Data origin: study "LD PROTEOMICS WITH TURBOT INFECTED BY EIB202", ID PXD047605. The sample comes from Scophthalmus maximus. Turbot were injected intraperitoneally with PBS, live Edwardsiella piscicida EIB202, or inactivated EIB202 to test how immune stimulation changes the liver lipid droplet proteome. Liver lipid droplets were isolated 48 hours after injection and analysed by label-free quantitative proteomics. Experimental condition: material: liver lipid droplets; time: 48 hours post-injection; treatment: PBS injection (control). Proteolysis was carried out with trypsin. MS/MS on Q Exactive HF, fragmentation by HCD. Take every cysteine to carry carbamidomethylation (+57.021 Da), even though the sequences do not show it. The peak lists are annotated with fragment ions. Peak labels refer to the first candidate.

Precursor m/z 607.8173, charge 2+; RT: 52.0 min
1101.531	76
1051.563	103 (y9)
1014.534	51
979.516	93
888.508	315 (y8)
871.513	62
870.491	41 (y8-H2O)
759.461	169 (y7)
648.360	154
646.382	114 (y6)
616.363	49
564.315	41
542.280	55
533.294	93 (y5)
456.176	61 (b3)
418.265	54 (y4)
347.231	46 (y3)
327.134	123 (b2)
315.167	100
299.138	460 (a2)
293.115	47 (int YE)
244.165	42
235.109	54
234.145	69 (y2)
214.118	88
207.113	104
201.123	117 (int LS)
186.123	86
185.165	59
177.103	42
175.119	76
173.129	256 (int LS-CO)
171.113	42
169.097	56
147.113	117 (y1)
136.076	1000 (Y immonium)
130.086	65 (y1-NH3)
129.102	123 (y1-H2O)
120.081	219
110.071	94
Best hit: YYELIDALSK [high]
Monoisotopic mass: 1213.6231 Da; Explained intensity: 67%; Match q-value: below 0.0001; Precursor neutral mass: 1213.620 Da; Residues the ladder does not order: none